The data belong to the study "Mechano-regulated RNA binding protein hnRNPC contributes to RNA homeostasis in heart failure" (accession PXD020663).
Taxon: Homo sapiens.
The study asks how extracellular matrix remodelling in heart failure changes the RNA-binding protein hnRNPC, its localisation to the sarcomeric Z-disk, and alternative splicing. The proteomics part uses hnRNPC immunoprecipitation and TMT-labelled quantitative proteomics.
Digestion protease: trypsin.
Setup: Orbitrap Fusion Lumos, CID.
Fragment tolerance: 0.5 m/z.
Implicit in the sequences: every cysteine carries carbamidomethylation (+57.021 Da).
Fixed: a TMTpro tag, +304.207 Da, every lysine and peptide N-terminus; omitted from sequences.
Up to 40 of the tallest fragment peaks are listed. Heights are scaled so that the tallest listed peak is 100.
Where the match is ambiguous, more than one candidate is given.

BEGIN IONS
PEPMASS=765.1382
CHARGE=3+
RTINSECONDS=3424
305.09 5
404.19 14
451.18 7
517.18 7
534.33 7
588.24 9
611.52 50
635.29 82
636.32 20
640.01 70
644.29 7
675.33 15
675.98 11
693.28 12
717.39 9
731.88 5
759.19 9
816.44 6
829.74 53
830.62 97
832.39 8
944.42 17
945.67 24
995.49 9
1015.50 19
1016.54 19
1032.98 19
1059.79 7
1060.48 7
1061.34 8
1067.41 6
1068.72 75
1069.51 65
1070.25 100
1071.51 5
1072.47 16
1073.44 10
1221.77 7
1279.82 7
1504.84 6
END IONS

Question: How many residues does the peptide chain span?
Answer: Residue count: 14.

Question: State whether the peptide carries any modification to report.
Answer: The answer is no.

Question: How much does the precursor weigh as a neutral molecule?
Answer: Take the m/z, subtract 1.00728, multiply what remains by 3, and you get 2292.393 Da.

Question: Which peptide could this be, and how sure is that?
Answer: VLAENLAGPGKPSK
Conf.: 0.99

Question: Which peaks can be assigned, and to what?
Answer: 404.19 (b1); 451.18 (y1); 517.18 (b2); 534.33 (y4²⁺); 588.24 (b3); 611.52 (y6²⁺); 635.29 (y3); 636.32 (y3 M+1); 640.01 (y7²⁺); 675.33 (y8²⁺); 717.39 (b4); 731.88 (y9²⁺); 759.19 (precursor-H2O³⁺); 829.74 (b11²⁺); 944.42 (b6); 945.67 (y13²⁺); 1015.50 (b7); 1072.47 (b8); 1073.44 (b8 M+1); 1221.77 (y6)

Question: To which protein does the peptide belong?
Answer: Titin (TTN, Q8WZ42), residues 14884 to 14897.

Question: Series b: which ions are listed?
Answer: b1, b2, b3, b4, b6, b7, b8 and b11.